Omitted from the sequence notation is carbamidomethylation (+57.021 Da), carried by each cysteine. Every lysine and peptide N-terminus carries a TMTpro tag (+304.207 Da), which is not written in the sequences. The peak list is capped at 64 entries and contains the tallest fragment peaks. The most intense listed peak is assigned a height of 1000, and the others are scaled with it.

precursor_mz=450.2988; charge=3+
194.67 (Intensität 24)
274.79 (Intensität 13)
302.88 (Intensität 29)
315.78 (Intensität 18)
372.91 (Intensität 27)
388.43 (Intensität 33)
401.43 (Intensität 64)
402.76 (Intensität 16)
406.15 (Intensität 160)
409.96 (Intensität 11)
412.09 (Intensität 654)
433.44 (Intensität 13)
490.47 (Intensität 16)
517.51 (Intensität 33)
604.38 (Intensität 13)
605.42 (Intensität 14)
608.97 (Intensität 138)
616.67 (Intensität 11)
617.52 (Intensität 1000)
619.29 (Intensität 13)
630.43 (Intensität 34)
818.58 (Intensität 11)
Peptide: LVINGKP
Reliability: secure
Modifications: only the fixed ones; Error: +0.8 ppm; Cleavages seen: 5 of 6; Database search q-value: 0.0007; Peptide ends: one end was not made by the enzyme; Stretches of unproven order: L1-V2
Marked peaks:
- 617.52: b6++
- 401.43: b5++
- 630.43: b3
- 517.51: b2
- 372.91: b4++

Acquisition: Derived from Mus musculus. Experimental condition: material: retina; mixed conditions: nine mouse strains at 4, 12 and 18 months, both sexes, plus pooled carrier channel. Proteins were subjected to digestion with trypsin. Mass spectrometer: Orbitrap Eclipse. Fragmentation method: CID. Fragment tolerance: 0.5 m/z.